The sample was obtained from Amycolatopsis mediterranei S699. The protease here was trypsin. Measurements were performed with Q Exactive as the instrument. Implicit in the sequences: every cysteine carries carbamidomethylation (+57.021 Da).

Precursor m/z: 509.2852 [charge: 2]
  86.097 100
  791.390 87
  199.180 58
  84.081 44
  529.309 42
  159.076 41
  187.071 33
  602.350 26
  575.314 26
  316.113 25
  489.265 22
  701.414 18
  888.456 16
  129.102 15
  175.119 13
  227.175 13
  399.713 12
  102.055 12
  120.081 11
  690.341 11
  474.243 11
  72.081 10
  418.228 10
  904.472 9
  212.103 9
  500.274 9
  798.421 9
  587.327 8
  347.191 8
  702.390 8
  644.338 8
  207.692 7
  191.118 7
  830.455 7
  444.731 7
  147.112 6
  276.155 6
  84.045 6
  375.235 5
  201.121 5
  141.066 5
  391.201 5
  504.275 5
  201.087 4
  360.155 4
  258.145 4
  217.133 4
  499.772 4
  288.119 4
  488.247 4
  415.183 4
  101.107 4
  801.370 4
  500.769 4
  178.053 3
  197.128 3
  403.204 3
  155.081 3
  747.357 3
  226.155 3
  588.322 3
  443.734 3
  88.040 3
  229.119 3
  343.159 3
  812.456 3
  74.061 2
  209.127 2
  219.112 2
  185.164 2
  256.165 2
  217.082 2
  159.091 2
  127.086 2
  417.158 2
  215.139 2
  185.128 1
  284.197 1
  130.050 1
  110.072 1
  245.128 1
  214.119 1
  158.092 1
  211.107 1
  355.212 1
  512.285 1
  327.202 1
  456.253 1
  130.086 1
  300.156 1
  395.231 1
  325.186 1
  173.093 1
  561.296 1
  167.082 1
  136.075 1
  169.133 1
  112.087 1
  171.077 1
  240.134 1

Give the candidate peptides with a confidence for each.
IITDAEVTR, probability 99%

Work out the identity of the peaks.
72.081 immonium V; 74.061 immonium T; 84.045 immonium E-18; 86.097 immonium L/I; 88.040 immonium D; 102.055 immonium E; 112.087 immonium R-17; 158.092 y1-17; 175.119 y1; 199.180 a2; 227.175 b2; 288.119 int TDA; 300.156 int AEV; 316.113 int DAE; 375.235 y3; 415.183 int DAEV; 417.158 int TDAE; 443.734 y8-18(2+); 500.274 precursor-18(2+); 500.769 precursor-17(2+); 504.275 y4; 575.314 y5; 690.341 y6; 791.390 y7; 904.472 y8

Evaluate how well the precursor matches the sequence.
Calc. m/z 509.2824, error +5.5 ppm.

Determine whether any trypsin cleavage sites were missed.
Missed cleavages: none.

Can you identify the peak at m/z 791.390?
The peak at m/z 791.390 is assigned to y7, which represents the last 7 residues (TDAEVTR), charge 1+.